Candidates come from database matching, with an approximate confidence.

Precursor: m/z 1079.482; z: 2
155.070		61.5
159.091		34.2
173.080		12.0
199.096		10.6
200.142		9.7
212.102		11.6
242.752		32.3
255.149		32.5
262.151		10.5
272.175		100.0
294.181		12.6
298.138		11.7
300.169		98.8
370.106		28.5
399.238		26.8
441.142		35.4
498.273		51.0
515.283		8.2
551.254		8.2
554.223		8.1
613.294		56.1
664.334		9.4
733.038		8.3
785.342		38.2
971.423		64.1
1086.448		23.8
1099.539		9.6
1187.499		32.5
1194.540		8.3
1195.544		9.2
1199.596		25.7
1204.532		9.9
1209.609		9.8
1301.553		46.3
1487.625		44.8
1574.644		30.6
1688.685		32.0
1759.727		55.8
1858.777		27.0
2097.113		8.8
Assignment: WLVANSWNTDWGDN(+0.98)GFFK
Conf.: 0.99
PTMs: deamidation on N14
Calculated monoisotopic mass: 2156.9592 Da
Explained intensity: 67%
Protein: Cathepsin B (CTSB, P07858)
Neutral mass: 2156.949 Da
Marked peaks: 159.09 (imm W); 272.18 (a2); 294.18 (y2); 300.17 (b2); 399.24 (b3); 498.27 (y4); 613.29 (y5); 785.34 (y7); 971.42 (y8); 1086.45 (y9); 1187.50 (y10); 1301.55 (y11); 1487.63 (y12); 1574.64 (y13); 1688.69 (y14); 1759.73 (y15); 1858.78 (y16)

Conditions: Source organism: Homo sapiens. Sample details: strain: HCA2-hTert; material: primary fibroblasts; genotype: ATG7 knockout; treatment: heavy SILAC labeling (13C6 Arg, 13C6 Lys); time: 6 days of labeling; medium: SILAC MEM with 15% dialyzed FBS; setting: confluent quiescent culture. Ions fragmented via HCD.